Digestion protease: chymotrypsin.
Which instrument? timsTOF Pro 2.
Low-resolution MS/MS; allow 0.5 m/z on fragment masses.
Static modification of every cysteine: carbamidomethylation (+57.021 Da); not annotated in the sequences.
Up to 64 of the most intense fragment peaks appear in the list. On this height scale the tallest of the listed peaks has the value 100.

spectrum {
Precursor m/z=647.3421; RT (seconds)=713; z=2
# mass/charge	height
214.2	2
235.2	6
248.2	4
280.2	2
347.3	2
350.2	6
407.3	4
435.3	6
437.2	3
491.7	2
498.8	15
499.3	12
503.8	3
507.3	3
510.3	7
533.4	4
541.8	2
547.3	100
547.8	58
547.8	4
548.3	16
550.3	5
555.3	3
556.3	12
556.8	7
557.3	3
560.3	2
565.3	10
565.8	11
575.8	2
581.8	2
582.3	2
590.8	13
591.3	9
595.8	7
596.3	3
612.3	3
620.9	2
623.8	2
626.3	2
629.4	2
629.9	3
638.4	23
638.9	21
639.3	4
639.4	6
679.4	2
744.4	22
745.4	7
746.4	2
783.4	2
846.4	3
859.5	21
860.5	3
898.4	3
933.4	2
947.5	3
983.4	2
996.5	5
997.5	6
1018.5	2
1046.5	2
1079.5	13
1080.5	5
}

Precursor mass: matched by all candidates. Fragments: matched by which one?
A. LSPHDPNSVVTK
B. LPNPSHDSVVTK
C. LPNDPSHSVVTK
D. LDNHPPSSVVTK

It is A, LSPHDPNSVVTK.

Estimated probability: 99%
Matched peaks: 248.2 is y2; 280.2 is b3-H2O; 347.3 is y3; 407.3 is a4; 435.3 is b4; 498.8 is y9^2+; 533.4 is y5; 547.3 is y10^2+; 550.3 is b5; 590.8 is y11^2+; 638.4 is p-H2O^2+; 744.4 is y7; 745.4 is y7 M+1; 859.5 is y8; 860.5 is y8 M+1; 947.5 is b9; 996.5 is y9; 1046.5 is b10